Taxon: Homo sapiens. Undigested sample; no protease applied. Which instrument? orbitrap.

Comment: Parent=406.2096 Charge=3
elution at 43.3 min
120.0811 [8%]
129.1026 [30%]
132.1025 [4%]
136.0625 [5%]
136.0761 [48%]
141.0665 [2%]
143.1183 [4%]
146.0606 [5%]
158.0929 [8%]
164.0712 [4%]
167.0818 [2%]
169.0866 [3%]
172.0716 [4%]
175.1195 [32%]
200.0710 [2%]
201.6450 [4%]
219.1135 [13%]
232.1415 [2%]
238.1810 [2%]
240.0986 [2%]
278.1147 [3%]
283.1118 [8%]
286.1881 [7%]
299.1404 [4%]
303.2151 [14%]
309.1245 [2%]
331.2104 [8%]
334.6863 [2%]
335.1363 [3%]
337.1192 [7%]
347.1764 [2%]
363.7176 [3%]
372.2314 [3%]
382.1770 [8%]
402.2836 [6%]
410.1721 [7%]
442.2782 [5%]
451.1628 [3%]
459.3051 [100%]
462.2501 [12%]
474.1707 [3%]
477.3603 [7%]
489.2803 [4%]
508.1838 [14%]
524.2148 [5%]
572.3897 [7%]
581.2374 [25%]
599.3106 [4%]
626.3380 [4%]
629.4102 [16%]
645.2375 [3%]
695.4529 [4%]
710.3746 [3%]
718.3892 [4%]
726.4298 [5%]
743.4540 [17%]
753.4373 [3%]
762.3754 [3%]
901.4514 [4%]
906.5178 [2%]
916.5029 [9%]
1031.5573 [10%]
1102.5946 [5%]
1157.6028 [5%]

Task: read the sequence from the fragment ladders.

The neutral mass calculated from the precursor m/z 406.2096 and charge 3+ is 1215.607 Da.

Reading the y ions from the C-terminus, with water plus a proton (19.018) as the start:
y1 175.1195: +156.1017 = R
y2 303.2151: +128.0956 = K
y3 402.2836: +99.0685 = V
y4 459.3051: +57.0215 = G
y5 572.3897: +113.0846 = L/I
y6 629.4102: +57.0205 = G
y7 743.4540: +114.0438 = N
y8 906.5178: +163.0638 = Y
Intact peptide (MH+) less the final y ion: 310.10 = maybe M(+15.99) + Y; order not shown

b ladder, starting at 1.007 for a proton, read from the N-terminus:
b 474.1707: +473.1634 = a gap, left open
b 645.2375: +171.0668 = maybe G + N; order not shown

Reading, N- to C-terminus: [310.10]YNGLGVKR (unresolved stretches are given as masses). L stands for leucine or isoleucine, which have the same mass.

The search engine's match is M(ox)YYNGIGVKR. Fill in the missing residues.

310.10: M(ox)Y, 310.099 by calculation
Calculated mass 1215.607 Da; observed 1215.607 Da.

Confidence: 99%
Interpreted peaks: 175.1195 y(1); 303.2151 y(2); 402.2836 y(3); 201.6450 y(3)++; 459.3051 y(4); 572.3897 y(5); 629.4102 y(6); 743.4540 y(7); 372.2314 y(7)++; 906.5178 y(8); 474.1707 b(3); 645.2375 b(5); 158.0929 y(1)-NH3; 286.1881 y(2)-NH3; 442.2782 y(4)-NH3; 726.4298 y(7)-NH3; 363.7176 y(7)-NH3++; 410.1721 b(3)-CH4SO; 524.2148 b(4)-CH4SO; 581.2374 b(5)-CH4SO; 283.1118 a(2); 172.0716 int NG; 278.1147 int YN; 335.1363 int YNG; 136.0761 immonium Y